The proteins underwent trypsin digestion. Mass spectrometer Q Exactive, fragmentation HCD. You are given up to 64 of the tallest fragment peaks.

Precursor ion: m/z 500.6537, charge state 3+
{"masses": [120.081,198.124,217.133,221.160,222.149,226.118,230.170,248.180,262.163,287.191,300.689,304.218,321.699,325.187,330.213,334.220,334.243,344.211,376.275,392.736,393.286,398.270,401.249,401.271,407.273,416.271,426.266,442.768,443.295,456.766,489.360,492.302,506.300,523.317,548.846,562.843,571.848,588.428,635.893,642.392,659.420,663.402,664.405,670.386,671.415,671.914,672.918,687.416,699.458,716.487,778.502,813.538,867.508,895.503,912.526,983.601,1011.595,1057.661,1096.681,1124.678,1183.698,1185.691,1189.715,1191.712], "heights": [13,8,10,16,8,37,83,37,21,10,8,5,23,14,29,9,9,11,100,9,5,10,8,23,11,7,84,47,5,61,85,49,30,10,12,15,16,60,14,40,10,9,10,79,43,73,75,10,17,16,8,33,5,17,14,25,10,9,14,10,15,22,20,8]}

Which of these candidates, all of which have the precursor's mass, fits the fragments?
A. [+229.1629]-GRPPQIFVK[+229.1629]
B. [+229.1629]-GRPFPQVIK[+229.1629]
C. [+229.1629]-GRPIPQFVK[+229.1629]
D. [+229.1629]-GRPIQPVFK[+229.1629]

B - [+229.1629]-GRPFPQVIK[+229.1629].

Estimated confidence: very strong, 99%
Annotated peaks:
120.081,immonium F
198.124,internal PQ-CO
222.149,b2++
226.118,internal PQ
230.170,cleaved tag
262.163,b3-NH3++
287.191,b1
325.187,internal PQV
344.211,b4++
376.275,y1
392.736,b5++
407.273,y5++
426.266,b2-NH3
443.295,b2
456.766,b6++
489.360,y2
506.300,b7++
523.317,b3-NH3
562.843,b8++
588.428,y3
659.420,a4
670.386,b4-NH3
687.416,b4
699.458,y4-NH3
716.487,y4
813.538,y5
895.503,b6-NH3
912.526,b6
983.601,a7
1011.595,b7
1057.661,y7
1096.681,a8
1124.678,b8